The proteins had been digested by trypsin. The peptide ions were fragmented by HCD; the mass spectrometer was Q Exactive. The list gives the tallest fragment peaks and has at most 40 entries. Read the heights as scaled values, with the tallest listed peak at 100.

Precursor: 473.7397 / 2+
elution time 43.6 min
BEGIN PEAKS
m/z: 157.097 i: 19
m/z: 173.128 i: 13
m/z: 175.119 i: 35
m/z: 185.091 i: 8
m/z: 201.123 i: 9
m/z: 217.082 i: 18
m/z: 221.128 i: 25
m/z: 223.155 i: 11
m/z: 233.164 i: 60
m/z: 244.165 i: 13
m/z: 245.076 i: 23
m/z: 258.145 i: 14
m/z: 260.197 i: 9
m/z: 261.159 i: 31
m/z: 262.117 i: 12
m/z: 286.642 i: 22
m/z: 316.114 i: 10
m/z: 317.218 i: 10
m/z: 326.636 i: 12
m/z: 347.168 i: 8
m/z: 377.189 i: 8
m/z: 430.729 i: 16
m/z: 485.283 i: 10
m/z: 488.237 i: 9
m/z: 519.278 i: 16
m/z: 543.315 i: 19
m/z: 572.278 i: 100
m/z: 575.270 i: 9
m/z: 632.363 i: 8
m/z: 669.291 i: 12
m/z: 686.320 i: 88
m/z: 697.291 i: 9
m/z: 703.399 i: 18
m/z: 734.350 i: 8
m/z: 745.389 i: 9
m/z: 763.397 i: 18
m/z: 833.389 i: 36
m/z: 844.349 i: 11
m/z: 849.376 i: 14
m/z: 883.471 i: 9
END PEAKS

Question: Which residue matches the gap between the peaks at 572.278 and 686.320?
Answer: Gap of 114.042 observed, consistent with residue mass 114.043 for asparagine (N).

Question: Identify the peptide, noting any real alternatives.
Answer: IFNPQGDR (near certain, 99%)

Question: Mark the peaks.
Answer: {"572.278": "y5", "686.320": "y6", "233.164": "a2", "833.389": "y7", "175.119": "y1", "261.159": "b2", "286.642": "y5 2+", "669.291": "y6-NH3", "262.117": "int FN", "347.168": "y3"}

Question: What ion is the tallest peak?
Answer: At m/z 572.278: y5, corresponding to the last 5 residues (PQGDR), charge 1+.

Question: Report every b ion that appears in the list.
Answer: b2.

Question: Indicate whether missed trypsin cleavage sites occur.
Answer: Count: 0.